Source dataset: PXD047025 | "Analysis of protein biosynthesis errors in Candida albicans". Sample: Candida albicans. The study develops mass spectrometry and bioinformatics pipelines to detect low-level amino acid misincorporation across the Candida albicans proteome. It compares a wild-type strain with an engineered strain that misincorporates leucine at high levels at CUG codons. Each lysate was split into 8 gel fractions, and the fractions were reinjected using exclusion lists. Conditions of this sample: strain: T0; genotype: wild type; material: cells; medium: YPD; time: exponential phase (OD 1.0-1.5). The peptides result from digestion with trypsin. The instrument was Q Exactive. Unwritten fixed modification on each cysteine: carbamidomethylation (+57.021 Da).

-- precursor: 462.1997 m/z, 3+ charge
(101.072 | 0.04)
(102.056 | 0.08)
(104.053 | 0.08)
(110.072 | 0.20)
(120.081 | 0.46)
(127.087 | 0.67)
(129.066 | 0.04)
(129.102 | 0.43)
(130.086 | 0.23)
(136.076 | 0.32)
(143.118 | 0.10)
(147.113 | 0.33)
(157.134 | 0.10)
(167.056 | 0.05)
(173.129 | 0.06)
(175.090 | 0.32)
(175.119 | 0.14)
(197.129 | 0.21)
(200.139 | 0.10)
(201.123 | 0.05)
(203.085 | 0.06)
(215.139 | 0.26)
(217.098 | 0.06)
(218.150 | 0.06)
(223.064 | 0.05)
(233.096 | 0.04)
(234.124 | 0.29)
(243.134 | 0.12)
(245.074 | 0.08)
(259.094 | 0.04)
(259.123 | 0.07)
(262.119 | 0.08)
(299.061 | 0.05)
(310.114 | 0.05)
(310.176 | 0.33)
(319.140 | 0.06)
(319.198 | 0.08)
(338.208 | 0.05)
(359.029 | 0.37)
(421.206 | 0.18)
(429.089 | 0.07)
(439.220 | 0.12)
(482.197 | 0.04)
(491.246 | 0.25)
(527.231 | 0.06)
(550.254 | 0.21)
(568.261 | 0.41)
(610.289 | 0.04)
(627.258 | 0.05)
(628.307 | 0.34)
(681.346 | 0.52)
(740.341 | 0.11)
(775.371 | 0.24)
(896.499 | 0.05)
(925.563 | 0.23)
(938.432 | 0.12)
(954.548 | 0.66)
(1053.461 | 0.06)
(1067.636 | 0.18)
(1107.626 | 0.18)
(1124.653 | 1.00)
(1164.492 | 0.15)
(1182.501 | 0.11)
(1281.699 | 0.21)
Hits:
1. AMEDYFHGDTAK (0.99)
Precursor mass error: +0.5 ppm | Explained intensity: 36% | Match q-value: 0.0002 | Neutral mass: 1383.577 Da
Fragment assignments: 120.081: Imm-F, 129.102: y1-H2O, 628.307: y6, 147.113: y1, 175.090: a2, 136.076: Imm-Y, 491.246: y5, 775.371: y7, 130.086: y1-NH3, 110.072: Imm-H, 1164.492: y10-H2O, 938.432: y8, 1182.501: y10, 200.139: y2-H2O, 102.056: Imm-E, 104.053: Imm-M, 319.198: y3, 1053.461: y9, 527.231: y9²⁺, 218.150: y2, 203.085: b2, 310.114: internal HGD, 201.123: y2-NH3, 610.289: y6-H2O